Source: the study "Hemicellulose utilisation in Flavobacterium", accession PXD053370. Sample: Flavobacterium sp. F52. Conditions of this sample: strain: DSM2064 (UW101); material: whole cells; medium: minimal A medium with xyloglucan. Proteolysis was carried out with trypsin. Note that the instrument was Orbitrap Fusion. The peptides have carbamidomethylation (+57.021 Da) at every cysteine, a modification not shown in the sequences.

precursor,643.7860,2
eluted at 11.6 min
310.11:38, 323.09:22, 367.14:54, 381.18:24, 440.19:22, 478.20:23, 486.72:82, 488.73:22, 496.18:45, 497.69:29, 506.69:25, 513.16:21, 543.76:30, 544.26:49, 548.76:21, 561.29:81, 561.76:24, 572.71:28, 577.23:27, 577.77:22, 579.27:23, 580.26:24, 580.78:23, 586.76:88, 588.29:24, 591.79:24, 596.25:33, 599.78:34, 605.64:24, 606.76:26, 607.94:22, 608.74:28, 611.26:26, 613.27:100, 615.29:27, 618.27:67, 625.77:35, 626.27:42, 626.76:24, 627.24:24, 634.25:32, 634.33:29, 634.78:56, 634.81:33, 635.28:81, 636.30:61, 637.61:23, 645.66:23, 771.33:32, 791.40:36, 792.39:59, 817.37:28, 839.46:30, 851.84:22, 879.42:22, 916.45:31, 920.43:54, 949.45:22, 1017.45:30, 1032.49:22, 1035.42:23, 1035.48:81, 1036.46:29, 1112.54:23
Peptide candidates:
1. GGHN(+0.98)ETEIGTDR: 60%
Fragment assignments: 310.11 is internal GHN(+0.98), 367.14 is b4, 496.18 is b5, 561.29 is y5, 577.77 is y10-H2O²⁺, 586.76 is y10²⁺, 606.76 is y11-NH3²⁺, 634.78 is prec-H2O²⁺, 635.28 is prec-NH3²⁺, 791.40 is y7, 920.43 is y8, 1017.45 is y9-H2O, 1035.48 is y9